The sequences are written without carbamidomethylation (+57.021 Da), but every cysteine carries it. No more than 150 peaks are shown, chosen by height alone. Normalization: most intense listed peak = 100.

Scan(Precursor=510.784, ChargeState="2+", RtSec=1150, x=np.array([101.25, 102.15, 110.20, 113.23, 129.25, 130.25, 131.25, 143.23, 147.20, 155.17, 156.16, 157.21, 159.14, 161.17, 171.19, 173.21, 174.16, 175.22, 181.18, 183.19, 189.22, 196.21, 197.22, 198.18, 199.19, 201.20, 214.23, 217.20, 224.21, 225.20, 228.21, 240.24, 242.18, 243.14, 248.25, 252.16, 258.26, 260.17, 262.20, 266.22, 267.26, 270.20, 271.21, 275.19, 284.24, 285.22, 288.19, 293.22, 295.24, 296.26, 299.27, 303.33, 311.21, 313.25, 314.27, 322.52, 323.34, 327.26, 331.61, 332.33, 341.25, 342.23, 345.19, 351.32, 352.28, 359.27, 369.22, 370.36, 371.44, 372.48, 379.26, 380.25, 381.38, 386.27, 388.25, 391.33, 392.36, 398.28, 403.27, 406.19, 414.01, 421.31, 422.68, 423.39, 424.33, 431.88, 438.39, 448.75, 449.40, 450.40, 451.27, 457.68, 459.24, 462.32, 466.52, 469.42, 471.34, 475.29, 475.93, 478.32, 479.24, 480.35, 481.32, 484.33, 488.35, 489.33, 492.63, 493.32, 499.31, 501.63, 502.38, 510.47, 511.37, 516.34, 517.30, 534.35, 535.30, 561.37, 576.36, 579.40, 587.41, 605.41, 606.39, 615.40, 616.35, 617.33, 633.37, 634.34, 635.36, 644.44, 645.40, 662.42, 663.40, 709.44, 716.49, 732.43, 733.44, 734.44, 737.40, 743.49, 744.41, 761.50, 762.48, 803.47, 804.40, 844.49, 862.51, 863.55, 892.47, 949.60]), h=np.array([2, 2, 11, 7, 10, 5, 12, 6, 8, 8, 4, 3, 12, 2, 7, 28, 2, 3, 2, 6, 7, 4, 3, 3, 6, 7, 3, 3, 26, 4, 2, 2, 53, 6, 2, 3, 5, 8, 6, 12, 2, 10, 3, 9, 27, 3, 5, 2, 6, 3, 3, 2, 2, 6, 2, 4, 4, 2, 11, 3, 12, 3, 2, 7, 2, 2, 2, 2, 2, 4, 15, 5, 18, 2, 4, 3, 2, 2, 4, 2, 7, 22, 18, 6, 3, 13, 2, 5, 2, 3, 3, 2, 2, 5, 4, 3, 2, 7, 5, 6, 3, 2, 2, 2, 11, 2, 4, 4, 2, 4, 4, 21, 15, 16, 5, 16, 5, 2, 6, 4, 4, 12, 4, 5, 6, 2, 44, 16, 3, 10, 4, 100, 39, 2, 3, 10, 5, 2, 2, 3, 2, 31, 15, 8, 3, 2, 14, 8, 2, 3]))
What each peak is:
mz,ion
147.20,y1 +K
284.24,y2 +H
421.31,y3 +H
534.35,y4 +L
605.41,y5 +A
662.42,y6 +G
761.50,y7 +V
381.38,y7^2
862.51,y8 +T
431.88,y8^2
949.60,y9 +S
159.14,b2 +AS
260.17,b3 +T
359.27,b4 +V
737.40,b8
129.25,y1-H2O
266.22,y2-H2O
403.27,y3-H2O
516.34,y4-H2O
644.44,y6-H2O
242.18,b3-H2O
341.25,b4-H2O
398.28,b5-H2O
131.25,a2
110.20,imm. H
535.30,y4 M+1
606.39,y5 M+1
663.40,y6 M+1
762.48,y7 M+1
863.55,y8 M+1
Likeliest peptide: ASTVGALHHK - secure
Modifications: none | Elemental formula: C44H73N15O13 | Monoisotopic mass: 1019.5512 Da | Cleavages seen: 9 of 9 | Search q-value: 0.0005 | From protein: Acetyl-CoA carboxylase, putative (Tb08.10K10.720, Q57YR7) | Protein positions: 704-713 | Stretches of unproven order: none

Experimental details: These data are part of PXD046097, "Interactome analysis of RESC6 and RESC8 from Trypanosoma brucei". Species sampled: Trypanosoma brucei. The study asks how the organizer protein RESC14 shapes protein interactions within the RNA editing substrate binding complex in Trypanosoma brucei mitochondria. RESC6 and RESC8 were TurboID-tagged in a RESC14 RNAi background, biotinylated mitochondrial proteins were pulled down with streptavidin, and the parental 29-13 cells served as the negative control. Digestion of the proteins employed trypsin. MS instrument: Orbitrap Fusion Lumos | fragmentation: HCD. Fragment m/z values are accurate only to about 0.5.